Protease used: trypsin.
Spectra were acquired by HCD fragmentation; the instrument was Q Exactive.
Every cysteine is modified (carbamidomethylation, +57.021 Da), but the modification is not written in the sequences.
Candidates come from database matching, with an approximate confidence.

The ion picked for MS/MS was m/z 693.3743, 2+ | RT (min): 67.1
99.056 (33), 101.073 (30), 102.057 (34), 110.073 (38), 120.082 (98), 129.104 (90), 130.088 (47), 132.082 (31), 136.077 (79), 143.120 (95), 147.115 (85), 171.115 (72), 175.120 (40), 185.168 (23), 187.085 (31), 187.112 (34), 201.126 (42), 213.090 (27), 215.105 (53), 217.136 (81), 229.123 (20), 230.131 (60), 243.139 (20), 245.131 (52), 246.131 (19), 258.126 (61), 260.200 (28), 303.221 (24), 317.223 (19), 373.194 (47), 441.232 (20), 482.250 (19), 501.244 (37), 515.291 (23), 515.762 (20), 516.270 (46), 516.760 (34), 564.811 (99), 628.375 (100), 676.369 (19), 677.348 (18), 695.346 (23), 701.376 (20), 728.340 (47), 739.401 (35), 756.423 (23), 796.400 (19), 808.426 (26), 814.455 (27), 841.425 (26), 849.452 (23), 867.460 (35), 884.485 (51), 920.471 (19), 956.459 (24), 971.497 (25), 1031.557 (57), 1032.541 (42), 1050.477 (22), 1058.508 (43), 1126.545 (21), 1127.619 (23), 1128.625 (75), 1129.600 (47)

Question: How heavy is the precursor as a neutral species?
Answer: The expression (m/z − 1.00728) × 2 evaluates to 1384.734 Da.

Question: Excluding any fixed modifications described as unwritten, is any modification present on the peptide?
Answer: The answer is no.

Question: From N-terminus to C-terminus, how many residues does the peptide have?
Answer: Number of residues: 12.

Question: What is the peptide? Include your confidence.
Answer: AWPFQQPVDAVK, probability 99%

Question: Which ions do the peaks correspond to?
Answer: 101.073: Imm-Q, 120.082: Imm-F, 129.104: y1-18, 130.088: y1-17, 147.115: y1, 230.131: a2, 258.126: b2, 317.223: y3, 516.270: y9^2, 564.811: y10^2, 628.375: y6, 739.401: y7-17, 756.423: y7, 867.460: y8-17, 884.485: y8, 1031.557: y9, 1128.625: y10

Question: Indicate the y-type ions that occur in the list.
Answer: y1, y3, y6, y7, y8, y9 and y10.

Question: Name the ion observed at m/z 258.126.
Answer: m/z 258.126: b2, the first 2 residues (AW), charge 1+.

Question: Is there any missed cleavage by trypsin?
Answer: Zero.